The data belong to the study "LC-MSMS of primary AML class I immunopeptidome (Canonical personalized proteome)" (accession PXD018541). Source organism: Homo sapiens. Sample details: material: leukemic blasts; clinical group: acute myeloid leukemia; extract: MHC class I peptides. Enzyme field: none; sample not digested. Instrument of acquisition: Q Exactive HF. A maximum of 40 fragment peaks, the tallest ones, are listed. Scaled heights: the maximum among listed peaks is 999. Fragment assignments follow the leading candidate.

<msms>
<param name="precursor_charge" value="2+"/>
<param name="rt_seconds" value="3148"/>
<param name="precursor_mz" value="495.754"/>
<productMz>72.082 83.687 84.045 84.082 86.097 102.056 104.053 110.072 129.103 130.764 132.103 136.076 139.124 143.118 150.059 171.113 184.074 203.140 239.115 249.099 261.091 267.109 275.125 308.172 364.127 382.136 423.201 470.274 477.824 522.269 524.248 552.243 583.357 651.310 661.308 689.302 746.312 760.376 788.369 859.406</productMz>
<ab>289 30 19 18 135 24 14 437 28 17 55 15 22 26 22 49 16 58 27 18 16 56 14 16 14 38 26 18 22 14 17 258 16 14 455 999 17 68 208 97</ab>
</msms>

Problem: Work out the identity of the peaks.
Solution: 132.103 = y1 +L; 203.140 = y2 +A; 267.109 = b2 +HE; 382.136 = b3 +D; 552.243 = b5 +LG; 689.302 = b6 +H; 788.369 = b7 +V; 859.406 = b8 +A; 249.099 = b2-H2O; 364.127 = b3-H2O; 239.115 = a2; 524.248 = a5; 661.308 = a6; 760.376 = a7; 143.118 = int. LG-CO; 171.113 = int. LG; 308.172 = int. LGH; 423.201 = int. DLGH; 72.082 = imm. V; 84.045 = imm. E-H2O; 86.097 = imm. L/I; 102.056 = imm. E; 110.072 = imm. H

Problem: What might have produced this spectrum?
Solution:
#1 HEDLGHVAL (firm)

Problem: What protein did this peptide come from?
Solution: Putative HERC2-like protein 3 (HERC2P3, Q9BVR0), residues 174 to 182 (other genes whose proteins hold it: 1).

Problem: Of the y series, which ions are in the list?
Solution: y1 and y2.